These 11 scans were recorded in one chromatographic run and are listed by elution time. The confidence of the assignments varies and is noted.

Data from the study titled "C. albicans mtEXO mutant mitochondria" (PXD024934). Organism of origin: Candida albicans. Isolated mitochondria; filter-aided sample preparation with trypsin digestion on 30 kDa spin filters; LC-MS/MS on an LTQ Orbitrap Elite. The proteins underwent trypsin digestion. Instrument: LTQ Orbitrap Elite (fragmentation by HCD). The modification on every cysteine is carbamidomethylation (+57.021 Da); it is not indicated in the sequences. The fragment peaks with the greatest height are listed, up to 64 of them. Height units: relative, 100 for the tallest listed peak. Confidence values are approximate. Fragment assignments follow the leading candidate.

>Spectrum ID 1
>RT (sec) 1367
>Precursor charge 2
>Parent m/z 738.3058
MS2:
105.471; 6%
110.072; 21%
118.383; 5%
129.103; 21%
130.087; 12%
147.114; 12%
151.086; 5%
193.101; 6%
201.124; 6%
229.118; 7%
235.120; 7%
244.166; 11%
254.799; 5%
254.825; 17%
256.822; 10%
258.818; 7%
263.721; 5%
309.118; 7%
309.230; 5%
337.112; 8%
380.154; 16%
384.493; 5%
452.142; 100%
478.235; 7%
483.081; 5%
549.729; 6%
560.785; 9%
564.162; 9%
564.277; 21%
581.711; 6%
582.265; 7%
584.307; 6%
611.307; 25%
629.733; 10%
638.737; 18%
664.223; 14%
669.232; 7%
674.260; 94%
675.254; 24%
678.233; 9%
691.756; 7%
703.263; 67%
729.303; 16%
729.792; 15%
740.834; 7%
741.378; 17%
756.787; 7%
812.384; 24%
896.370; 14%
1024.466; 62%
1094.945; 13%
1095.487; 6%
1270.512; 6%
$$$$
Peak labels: nothing assigned
Interpretation: none found

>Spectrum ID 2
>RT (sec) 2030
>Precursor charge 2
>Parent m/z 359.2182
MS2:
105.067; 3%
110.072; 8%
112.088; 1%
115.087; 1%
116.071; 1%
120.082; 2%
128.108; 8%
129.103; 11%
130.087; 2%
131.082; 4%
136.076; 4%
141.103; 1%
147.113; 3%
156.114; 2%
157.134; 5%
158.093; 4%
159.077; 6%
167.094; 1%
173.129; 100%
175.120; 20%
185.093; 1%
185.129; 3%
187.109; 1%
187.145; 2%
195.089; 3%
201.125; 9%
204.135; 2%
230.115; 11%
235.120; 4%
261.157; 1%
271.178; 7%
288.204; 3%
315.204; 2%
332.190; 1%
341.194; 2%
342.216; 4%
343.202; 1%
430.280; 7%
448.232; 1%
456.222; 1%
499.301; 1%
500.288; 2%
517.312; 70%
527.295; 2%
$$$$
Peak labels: 175.120 (y1 +R) | 288.204 (y2 +I) | 430.280 (y4 +AA) | 517.312 (y5 +S) | 201.125 (b2 +SI) | 158.093 (y1-NH3) | 271.178 (y2-NH3) | 342.216 (y3-NH3) | 499.301 (y5-H2O) | 500.288 (y5-NH3) | 173.129 (a2) | 131.082 (int. SA-CO) | 157.134 (int. AI-CO) | 159.077 (int. SA) | 185.129 (int. AI) | 230.115 (int. SAA) | 343.202 (int. ISAA) | 112.088 (immonium R-NH3)
Interpretation: SISAAIR
Match confidence: 50%
Close rivals: none in contention

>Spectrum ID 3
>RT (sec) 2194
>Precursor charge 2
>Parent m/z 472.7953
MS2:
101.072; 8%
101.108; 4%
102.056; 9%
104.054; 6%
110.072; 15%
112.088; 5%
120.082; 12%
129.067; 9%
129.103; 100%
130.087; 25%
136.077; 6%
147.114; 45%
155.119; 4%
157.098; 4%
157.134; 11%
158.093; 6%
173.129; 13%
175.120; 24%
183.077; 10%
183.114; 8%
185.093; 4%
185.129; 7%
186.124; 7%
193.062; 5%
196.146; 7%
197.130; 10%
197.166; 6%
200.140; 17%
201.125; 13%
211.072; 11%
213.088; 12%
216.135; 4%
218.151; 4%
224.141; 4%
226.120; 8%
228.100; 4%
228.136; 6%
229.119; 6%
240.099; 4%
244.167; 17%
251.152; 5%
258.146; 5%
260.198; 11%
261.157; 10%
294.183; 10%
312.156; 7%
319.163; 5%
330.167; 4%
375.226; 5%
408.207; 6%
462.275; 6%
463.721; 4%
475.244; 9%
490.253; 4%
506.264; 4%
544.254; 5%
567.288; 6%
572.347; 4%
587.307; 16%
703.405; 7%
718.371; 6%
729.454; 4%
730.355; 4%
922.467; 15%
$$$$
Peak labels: 147.114 (y1 +K) | 261.157 (y2 +N) | 244.167 (y4++ +LI) | 703.405 (y6 +ES) | 129.103 (y1-H2O) | 130.087 (y1-NH3) | 101.108 (a1) | 102.056 (immonium E)
Interpretation: KIESLINK
Match confidence: 65%
Close rivals: none in contention

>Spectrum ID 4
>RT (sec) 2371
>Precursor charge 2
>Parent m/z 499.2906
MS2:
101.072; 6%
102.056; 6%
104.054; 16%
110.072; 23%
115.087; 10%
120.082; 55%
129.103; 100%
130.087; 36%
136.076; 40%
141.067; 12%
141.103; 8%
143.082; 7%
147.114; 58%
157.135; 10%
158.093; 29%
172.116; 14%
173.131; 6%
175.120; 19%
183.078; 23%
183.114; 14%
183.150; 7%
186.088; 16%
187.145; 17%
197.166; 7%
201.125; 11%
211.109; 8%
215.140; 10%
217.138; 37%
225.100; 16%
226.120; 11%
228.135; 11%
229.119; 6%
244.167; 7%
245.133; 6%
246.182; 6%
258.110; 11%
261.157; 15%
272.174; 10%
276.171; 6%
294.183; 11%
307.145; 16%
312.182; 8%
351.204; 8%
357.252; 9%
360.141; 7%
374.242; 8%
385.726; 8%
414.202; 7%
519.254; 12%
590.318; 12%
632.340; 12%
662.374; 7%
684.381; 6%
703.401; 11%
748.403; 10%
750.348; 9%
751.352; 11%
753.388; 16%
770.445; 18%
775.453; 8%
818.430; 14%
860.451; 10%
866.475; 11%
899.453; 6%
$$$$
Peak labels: 147.114 (y1 +K) | 357.252 (y3 +PI) | 770.445 (y7) | 385.726 (y7++) | 228.135 (b2 +LN) | 129.103 (y1-H2O) | 130.087 (y1-NH3) | 866.475 (y8-H2O) | 211.109 (b2-NH3)
Interpretation: LNPTTNPIK
Match confidence: 30%
Close rivals: none in contention

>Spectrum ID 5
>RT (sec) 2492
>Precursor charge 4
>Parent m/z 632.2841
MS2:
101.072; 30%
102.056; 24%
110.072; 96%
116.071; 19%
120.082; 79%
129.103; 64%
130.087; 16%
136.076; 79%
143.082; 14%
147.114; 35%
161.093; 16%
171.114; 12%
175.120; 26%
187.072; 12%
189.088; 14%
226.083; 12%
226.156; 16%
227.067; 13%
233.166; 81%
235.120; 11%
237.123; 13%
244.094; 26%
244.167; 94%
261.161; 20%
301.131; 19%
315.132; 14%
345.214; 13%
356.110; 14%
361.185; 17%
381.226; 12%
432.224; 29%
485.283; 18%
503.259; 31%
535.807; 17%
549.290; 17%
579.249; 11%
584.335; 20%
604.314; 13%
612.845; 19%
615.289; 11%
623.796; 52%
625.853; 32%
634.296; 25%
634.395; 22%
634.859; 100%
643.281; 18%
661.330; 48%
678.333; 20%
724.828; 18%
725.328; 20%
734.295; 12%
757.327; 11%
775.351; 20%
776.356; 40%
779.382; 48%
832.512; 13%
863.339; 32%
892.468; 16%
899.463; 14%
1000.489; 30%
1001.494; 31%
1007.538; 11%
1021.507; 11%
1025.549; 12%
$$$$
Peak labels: nothing assigned
Interpretation: not identified
Several fragments fit a peptide of similar m/z: QDELTESDSIK, 2+, precursor 632.80. Ions: 147.114 (y1) | 244.094 (b2) | 549.290 (y5) | 678.333 (y6) | 779.382 (y7) | 892.468 (y8) | 1021.507 (y9)

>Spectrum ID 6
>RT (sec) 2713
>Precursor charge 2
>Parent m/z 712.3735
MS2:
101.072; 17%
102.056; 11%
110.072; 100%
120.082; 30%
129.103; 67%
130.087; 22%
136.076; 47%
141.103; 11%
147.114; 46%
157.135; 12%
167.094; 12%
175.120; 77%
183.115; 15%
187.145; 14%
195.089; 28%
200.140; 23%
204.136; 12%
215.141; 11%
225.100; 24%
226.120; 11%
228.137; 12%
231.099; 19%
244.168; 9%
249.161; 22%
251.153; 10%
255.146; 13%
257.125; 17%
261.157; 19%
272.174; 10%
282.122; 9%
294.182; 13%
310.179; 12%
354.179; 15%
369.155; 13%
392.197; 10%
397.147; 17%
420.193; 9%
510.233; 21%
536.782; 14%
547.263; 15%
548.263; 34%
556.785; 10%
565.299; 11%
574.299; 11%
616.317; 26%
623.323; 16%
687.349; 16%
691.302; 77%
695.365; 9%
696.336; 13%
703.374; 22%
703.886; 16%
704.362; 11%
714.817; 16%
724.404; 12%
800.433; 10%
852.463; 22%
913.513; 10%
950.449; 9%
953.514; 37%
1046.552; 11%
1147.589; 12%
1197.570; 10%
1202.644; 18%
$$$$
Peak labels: 175.120 (y1 +R) | 724.404 (y6) | 852.463 (y7 +Q) | 953.514 (y8 +T) | 1147.589 (y10 +GH) | 574.299 (y10++) | 536.782 (y9-H2O++) | 565.299 (y10-H2O++) | 510.233 (b9-H2O++) | 616.317 (b11-H2O++) | 249.161 (a2) | 703.374 (parent-H2O++) | 101.072 (immonium Q) | 110.072 (immonium H) | 136.076 (immonium Y)
Interpretation: YLGHTQSSYIVR
Match confidence: 80%
Close rivals: SGDHLLIAGPNGSGK via the M+1 peak [10%]
The evidence is split between these peptides.

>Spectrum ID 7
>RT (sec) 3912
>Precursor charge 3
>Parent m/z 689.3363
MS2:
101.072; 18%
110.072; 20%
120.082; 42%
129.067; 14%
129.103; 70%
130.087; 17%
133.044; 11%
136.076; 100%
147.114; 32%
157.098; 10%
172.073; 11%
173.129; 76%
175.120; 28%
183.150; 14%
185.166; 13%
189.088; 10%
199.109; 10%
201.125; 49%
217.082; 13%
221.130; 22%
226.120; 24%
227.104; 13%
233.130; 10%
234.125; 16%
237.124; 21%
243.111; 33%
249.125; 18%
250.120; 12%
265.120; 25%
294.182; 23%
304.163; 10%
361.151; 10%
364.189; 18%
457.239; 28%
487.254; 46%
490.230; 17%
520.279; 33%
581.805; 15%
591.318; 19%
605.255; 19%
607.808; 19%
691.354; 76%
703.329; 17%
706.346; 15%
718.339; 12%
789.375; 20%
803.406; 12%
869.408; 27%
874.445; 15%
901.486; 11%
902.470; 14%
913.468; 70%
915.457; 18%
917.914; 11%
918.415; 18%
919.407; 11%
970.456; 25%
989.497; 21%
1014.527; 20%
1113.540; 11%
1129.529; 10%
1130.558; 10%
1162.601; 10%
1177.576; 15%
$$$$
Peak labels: nothing assigned
Interpretation: unassigned
Several fragments fit a peptide of similar m/z: AGNYTYDAPEFK, 2+, precursor 688.31. Ions: 129.067 (b2) | 147.114 (y1) | 243.111 (b3) | 294.182 (y2) | 520.279 (y4) | 591.318 (y5) | 706.346 (y6) | 869.408 (y7) | 970.456 (y8)

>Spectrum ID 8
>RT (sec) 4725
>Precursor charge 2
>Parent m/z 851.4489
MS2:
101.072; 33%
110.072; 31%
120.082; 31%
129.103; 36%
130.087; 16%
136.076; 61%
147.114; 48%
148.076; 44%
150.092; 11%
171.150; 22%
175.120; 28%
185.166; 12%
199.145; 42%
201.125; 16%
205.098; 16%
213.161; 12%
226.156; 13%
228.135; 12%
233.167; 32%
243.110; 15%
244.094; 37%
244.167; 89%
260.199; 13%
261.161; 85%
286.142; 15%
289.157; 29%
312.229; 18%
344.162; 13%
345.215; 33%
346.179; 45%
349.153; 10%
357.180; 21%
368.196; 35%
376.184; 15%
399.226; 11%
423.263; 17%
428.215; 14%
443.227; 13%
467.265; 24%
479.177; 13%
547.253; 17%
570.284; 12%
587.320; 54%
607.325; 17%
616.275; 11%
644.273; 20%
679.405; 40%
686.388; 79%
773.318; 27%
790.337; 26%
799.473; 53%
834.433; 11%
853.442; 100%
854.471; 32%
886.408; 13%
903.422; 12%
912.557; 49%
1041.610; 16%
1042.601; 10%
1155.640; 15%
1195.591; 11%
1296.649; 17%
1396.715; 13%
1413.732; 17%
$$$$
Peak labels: 175.120 (y1 +R) | 289.157 (y2 +N) | 346.179 (y3 +G) | 570.284 (b6) | 1413.732 (b14) | 368.196 (b4-H2O) | 1396.715 (b14-NH3) | 101.072 (immonium Q)
Interpretation: GQSLPSRNVSRSSGNR
Match confidence: 25%
Close rivals: none in contention

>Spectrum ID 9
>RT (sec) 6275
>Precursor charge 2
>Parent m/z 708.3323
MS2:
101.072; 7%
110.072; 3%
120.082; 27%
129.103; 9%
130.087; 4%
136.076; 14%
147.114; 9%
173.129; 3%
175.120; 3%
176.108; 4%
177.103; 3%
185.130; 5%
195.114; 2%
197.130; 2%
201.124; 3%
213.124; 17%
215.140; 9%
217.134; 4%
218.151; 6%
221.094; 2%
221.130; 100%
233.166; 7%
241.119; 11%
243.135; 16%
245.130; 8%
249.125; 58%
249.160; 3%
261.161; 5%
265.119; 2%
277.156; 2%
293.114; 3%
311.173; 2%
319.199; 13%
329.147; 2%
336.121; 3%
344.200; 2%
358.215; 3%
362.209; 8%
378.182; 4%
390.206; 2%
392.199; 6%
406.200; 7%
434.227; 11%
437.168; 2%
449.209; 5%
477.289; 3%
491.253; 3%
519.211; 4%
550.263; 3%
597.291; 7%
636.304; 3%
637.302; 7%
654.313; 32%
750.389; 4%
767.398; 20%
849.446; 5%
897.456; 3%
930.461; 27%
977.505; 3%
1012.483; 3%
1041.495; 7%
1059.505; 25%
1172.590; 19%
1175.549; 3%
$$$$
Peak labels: nothing assigned
Interpretation: unidentified

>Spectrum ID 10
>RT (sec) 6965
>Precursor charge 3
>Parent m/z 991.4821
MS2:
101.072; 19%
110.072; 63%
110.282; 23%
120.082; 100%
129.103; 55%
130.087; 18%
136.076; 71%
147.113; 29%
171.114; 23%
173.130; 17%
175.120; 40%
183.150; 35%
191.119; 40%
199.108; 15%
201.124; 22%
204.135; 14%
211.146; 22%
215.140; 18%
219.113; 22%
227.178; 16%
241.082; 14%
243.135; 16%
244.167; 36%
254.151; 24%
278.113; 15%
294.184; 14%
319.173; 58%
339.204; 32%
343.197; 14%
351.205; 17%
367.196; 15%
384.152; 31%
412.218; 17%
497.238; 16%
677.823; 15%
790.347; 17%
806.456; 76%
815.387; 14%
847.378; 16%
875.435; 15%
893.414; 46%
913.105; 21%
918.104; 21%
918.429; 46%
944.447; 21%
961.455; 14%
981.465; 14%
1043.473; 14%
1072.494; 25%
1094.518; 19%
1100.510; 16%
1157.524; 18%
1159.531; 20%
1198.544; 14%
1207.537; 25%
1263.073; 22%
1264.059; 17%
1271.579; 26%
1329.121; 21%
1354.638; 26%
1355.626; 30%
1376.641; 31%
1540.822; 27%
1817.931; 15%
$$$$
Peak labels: nothing assigned
Interpretation: no peptide assigned

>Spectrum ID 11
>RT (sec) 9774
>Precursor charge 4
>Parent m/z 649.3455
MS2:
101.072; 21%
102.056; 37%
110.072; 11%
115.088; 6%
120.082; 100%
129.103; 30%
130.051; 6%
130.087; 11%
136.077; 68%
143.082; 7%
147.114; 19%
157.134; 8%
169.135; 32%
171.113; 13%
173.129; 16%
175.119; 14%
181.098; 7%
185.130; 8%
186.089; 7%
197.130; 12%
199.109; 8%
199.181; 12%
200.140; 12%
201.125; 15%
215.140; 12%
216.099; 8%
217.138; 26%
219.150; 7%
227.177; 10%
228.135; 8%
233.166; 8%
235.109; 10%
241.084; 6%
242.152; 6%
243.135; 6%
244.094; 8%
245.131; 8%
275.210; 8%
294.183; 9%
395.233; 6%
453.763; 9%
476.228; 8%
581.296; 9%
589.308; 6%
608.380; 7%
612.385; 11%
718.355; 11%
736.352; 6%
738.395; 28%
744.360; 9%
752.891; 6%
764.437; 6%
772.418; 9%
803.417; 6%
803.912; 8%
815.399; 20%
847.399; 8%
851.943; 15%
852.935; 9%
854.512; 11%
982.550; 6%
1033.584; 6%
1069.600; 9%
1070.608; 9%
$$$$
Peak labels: nothing assigned
Interpretation: unassigned